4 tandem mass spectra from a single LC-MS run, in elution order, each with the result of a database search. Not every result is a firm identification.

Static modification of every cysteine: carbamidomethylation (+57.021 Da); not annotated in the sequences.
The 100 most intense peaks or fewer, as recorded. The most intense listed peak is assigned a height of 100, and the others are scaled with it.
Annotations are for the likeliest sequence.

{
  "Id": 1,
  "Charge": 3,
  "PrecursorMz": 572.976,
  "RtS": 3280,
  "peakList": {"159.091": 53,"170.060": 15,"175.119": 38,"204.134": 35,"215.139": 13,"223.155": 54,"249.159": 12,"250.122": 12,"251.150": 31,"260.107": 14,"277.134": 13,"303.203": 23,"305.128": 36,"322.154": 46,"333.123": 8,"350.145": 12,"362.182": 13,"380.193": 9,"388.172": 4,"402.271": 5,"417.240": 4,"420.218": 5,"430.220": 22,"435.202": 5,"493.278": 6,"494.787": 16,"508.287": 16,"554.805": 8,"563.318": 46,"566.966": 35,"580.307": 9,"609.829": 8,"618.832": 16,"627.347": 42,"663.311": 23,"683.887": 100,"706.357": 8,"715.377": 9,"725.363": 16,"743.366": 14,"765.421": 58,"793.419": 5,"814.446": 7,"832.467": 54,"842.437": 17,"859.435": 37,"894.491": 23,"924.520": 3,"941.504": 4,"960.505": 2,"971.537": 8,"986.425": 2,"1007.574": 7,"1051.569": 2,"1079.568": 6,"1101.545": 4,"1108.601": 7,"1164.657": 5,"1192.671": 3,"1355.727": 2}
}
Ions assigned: nothing assigned
Ranked matches: no confident match
Precursor neutral mass: 1715.906 Da

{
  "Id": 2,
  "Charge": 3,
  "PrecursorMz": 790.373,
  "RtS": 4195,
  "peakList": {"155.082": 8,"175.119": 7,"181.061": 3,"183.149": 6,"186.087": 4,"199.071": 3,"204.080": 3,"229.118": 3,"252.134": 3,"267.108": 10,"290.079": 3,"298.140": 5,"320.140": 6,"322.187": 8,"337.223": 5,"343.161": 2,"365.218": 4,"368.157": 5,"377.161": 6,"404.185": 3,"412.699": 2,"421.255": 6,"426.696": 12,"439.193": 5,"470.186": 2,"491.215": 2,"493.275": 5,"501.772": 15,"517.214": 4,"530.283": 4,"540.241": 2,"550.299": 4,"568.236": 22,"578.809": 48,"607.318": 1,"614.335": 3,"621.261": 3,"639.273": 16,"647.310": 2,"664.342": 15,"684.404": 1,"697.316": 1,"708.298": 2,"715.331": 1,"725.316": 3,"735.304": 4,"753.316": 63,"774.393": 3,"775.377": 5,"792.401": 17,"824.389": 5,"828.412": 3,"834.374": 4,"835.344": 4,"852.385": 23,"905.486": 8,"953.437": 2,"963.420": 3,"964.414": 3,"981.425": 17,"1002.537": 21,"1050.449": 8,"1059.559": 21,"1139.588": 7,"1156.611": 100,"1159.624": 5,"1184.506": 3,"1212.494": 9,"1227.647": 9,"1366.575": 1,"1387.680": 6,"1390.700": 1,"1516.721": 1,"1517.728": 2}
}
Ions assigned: {"175.119": "y1 +R", "322.187": "y2 +F", "421.255": "y3 +V", "550.299": "y4 +E", "664.342": "y5 +N", "792.401": "y6 +Q", "905.486": "y7 +L", "1002.537": "y8 +P", "501.772": "y8^2+", "1059.559": "y9 +G", "530.283": "y9^2+", "1156.611": "y10 +P", "578.809": "y10^2+", "1227.647": "y11 +A", "1387.680": "y12 +C", "1516.721": "y13 +E", "267.108": "b2 +HE", "368.157": "b3 +T", "439.193": "b4 +A", "568.236": "b5 +E", "639.273": "b6 +A", "320.140": "b6^2+", "753.316": "b7 +N", "377.161": "b7^2+", "852.385": "b8 +V", "426.696": "b8^2+", "981.425": "b9 +E", "491.215": "b9^2+", "1212.494": "b11 +CA", "1366.575": "b13 +PG", "647.310": "y5-NH3", "774.393": "y6-H2O", "775.377": "y6-NH3", "1139.588": "y10-NH3", "621.261": "b6-H2O", "735.304": "b7-H2O", "834.374": "b8-H2O", "963.420": "b9-H2O", "540.241": "a5", "725.316": "a7", "824.389": "a8", "953.437": "a9", "1184.506": "a11", "155.082": "internal PG", "186.087": "internal AN", "229.118": "internal VE", "252.134": "internal PGP", "290.079": "internal EC", "343.161": "internal NVE", "365.218": "internal PGPL", "493.275": "internal PGPLQ", "607.318": "internal PGPLQN", "964.414": "b9-H2O isotope", "1517.728": "y13 isotope"}
Ranked matches:
- HETAEANVECAPGPLQNEVFR picked at isotope +1, good, 90%
Calculated mass: 2367.0914 Da
Bonds covered: 19 of 20
Precursor neutral mass: 2368.097 Da (M+1 peak)

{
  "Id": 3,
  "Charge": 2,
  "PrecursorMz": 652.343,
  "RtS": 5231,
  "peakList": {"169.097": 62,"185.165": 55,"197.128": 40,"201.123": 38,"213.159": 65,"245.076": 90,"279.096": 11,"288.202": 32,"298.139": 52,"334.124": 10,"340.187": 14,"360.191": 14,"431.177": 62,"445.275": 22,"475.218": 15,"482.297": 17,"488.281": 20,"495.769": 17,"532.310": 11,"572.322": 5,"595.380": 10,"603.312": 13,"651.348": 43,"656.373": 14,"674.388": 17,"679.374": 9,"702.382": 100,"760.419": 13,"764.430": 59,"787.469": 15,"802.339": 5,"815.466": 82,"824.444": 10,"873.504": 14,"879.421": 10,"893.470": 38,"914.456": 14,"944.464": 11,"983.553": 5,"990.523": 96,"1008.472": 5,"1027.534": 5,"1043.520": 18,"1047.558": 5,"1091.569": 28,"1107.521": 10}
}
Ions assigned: {"288.202": "y2 +IR", "572.322": "y4 +FH", "760.419": "y6 +ST", "873.504": "y7 +L", "169.097": "b2 +AP", "879.421": "b8"}
Ranked matches:
- APDFLSTFHIR, speculative, 35%
- APDFLSTFHLR, speculative, 35%
Precursor neutral mass: 1302.671 Da

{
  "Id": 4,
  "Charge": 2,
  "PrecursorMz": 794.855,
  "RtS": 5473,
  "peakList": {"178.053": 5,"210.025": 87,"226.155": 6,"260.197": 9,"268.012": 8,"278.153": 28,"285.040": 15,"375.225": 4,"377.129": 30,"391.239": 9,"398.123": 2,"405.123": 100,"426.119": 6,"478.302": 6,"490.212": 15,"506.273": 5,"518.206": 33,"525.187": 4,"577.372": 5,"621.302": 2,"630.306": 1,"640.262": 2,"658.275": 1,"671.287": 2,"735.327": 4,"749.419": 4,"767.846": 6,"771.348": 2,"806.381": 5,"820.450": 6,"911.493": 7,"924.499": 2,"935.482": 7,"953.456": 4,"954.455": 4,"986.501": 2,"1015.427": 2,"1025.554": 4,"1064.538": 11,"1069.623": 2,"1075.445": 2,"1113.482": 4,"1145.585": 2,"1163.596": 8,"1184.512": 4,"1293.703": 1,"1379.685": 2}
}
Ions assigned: nothing assigned
Ranked matches: unidentified
Precursor neutral mass: 1587.695 Da

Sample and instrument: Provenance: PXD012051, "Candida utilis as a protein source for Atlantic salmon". Sample source (organism): Salmo salar. Sample conditions: material: blood plasma. Peptides were produced with trypsin as the protease. The spectra were recorded on Q Exactive.